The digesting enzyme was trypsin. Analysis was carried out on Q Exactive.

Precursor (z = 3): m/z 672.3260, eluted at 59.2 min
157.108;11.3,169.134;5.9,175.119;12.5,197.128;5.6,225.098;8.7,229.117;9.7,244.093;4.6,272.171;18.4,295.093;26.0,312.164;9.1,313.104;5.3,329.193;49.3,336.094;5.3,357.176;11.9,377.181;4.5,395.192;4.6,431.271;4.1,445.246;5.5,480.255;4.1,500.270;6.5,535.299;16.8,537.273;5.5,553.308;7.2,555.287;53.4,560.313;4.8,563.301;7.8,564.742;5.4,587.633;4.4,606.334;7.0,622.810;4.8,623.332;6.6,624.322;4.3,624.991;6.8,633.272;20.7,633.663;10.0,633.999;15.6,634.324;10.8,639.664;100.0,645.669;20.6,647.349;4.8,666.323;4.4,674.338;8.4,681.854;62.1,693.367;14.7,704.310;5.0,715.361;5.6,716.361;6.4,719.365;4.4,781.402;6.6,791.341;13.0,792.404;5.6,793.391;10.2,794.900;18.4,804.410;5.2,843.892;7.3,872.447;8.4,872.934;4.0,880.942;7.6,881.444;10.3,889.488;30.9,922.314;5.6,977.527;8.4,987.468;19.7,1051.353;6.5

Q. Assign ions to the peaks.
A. 175.119 y1+ +R | 329.193 y3+ +PG | 555.287 y5+ +PE | 480.255 b4+ | 537.273 b5+ +G | 674.338 b6+ +H | 872.447 b8+ +PT | 563.301 b10++ +PR | 647.349 b12++ +PA | 843.892 b15++ +S[Phospho]PE | 157.108 y1-H2O+ | 312.164 y3-NH3+ | 792.404 y8-H3PO4+ | 719.365 y14-H3PO4++ | 880.942 y17-H3PO4++ | 681.854 b13-H3PO4++ | 794.900 b15-H3PO4++ | 639.664 precursor-H3PO4+++ | 666.323 precursor-H2O+++ | 336.094 internal PAS[Phospho] | 881.444 y17-H3PO4++ 13C

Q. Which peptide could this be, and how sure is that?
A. RPPEGHPTPRPAS[Phospho]PEPGR, very strong

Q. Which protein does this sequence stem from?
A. Caskin-1 (CASKIN1, F6QHA2, Macaca mulatta), residues 1022 to 1039; number of other genes with the same peptide: 1.

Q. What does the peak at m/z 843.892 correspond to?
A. Assignment for m/z 843.892: b15++, i.e. the first 15 residues (RPPEGHPTPRPASPE), charge 2+.

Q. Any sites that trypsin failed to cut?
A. There are none.

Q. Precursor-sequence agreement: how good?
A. The mass error is +1.4 ppm, as the calculated m/z is 672.3251.